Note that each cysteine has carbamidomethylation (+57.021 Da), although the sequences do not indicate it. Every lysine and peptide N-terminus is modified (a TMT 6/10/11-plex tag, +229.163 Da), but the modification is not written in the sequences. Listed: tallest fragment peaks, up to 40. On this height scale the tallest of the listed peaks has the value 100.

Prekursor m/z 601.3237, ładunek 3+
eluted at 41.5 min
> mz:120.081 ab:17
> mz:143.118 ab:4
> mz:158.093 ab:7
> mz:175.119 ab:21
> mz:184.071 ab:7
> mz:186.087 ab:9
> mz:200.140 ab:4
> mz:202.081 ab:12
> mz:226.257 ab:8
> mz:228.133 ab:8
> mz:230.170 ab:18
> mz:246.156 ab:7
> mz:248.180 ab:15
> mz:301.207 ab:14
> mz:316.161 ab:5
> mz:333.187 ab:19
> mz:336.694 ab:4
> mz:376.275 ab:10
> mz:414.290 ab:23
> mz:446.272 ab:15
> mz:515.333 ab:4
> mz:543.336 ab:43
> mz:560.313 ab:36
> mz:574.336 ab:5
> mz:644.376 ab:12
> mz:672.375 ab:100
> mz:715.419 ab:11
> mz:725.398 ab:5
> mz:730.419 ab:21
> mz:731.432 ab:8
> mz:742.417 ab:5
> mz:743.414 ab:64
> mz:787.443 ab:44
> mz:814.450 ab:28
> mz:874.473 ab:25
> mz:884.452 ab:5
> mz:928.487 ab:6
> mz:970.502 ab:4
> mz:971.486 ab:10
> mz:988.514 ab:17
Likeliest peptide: ALEEAANSGGLNLSAR
Reliability: very high, 99%
Other possibilities: nothing close
Mods: only the fixed ones
Monoisotopic mass: 1800.9533 Da
Precursor error: -2.2 ppm
Matched intensity: 88%
Bond coverage: 14 of 15
Neutral mass: 1800.949 Da
Fragment assignments: 175.119: y1; 246.156: y2; 333.187: y3; 446.272: y4; 560.313: y5; 730.419: y7; 787.443: y8; 874.473: y9; 988.514: y10; 301.207: b1; 414.290: b2; 543.336: b3; 672.375: b4; 743.414: b5; 814.450: b6; 928.487: b7; 158.093: y1-NH3; 316.161: y3-NH3; 970.502: y10-H2O; 971.486: y10-NH3; 725.398: b5-H2O; 515.333: a3; 644.376: a4; 715.419: a5; 184.071: NS-H2O internal; 186.087: AN internal; 200.140: LN-CO internal; 202.081: NS internal; 228.133: LN internal; 230.170: intact tag

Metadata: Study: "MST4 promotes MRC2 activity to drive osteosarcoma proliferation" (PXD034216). Organism of origin: Homo sapiens. Sample details: strain: SaOS-2; material: osteosarcoma cells; tmt mix: MST4 overexpression and empty vector control, three replicates each. Cleavage enzyme: trypsin. Tandem mass spectra were obtained on Orbitrap Fusion by means of HCD fragmentation.